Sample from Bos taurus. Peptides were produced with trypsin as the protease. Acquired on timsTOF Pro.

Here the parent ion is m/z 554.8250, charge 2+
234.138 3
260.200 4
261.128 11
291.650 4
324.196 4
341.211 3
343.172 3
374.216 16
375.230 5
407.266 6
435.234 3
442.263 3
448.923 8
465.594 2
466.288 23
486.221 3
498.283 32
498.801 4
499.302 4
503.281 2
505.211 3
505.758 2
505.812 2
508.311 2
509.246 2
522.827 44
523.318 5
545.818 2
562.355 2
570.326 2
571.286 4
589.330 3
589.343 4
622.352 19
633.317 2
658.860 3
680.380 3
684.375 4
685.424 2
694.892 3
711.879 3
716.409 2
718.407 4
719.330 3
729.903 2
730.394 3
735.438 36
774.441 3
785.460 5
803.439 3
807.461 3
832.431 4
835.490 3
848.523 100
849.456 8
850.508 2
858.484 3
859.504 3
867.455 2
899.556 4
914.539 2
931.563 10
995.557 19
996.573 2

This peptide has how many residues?
9 residues long.

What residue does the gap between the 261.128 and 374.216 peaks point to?
The two peaks differ by 113.088; this matches leucine or isoleucine (L/I), residue mass 113.084.

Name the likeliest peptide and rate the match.
IM(ox)LLNTFLK
Reliability: secure, 99%
Alternatives: -

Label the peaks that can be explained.
260.20  y2
407.27  y3
508.31  y4
622.35  y5
735.44  y6
848.52  y7
995.56  y8
498.28  y8++
261.13  b2
374.22  b3
849.46  b7
718.41  y6-NH3
931.56  y8-CH4SO
684.38  b6-H2O
785.46  b7-CH4SO
832.43  b7-NH3
522.83  precursor-CH4SO++
545.82  precursor-H2O++
442.26  int(LLNT)